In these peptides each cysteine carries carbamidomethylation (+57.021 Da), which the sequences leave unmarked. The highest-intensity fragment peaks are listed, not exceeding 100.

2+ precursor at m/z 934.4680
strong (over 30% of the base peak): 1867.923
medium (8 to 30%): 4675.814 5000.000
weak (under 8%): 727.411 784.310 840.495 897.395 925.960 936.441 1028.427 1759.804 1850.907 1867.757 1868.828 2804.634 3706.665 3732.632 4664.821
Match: KVTGNNIIMLESYDDR (confidence 90%)
Cleavages seen: 4 of 15; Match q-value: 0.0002; Precursor neutral mass: 1866.921 Da
Interpreted peaks: precursor 1867.923, precursor-NH3^2 925.960, b(7) 727.411, b(8) 840.495, y(8) 1028.427, y(6) 784.310, y(7) 897.395

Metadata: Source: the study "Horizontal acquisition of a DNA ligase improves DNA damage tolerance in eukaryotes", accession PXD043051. The origin of the sample is Adineta vaga. The sample: material: whole animal soluble protein extract. Digest: trypsin. The instrument was timsTOF Pro.